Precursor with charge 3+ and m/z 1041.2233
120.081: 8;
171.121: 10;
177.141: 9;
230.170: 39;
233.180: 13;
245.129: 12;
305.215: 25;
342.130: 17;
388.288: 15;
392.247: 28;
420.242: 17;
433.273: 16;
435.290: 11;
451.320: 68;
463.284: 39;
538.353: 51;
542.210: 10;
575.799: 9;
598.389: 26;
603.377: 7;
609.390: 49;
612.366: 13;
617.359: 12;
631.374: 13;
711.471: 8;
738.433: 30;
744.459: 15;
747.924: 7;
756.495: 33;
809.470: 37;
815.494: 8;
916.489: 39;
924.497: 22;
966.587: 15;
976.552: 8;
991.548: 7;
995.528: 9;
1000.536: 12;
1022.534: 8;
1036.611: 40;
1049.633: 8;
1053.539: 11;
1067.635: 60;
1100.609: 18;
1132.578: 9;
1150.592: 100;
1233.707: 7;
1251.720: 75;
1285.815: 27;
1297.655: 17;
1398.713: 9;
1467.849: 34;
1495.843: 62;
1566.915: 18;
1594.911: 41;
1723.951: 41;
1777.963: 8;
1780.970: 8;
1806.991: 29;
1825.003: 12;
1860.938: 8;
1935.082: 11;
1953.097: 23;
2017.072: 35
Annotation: 451.32 y1; 538.35 y2; 609.39 y3; 738.43 y4; 809.47 y5; 924.50 y6; 1053.54 y7; 1150.59 y8; 575.80 y8(2+); 1297.66 y9; 1398.71 y10; 420.24 b1; 966.59 b3; 1067.64 b4; 1251.72 b6; 1495.84 b8; 1594.91 b9; 1723.95 b10; 1825.00 b11; 1132.58 y8-18; 1049.63 b4-18; 1233.71 b6-18; 617.36 b6-18(2+); 1806.99 b11-18; 392.25 a1; 1467.85 a8; 1566.92 a9; 245.13 internal-PF; 342.13 internal-PED; 542.21 internal-PEDAE; 120.08 Imm-F; 305.22 whole tag
Putative peptide: [TMTpro]-DK[TMTpro]NTPSPFVETFPEDAEASK[TMTpro] 99%
Modifications: a TMTpro tag on the N-terminus, a TMTpro tag on K2 and a TMTpro tag on K20; Precursor mass error: +1.4 ppm; Backbone bonds with an ion: 16 of 19; Order not shown by the fragments: K2-N3, P5-S6, P7-F8

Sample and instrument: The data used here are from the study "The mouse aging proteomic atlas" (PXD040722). The biological material was derived from Mus musculus. The protein sample was treated with trypsin for digestion. The data come from Orbitrap Fusion Lumos.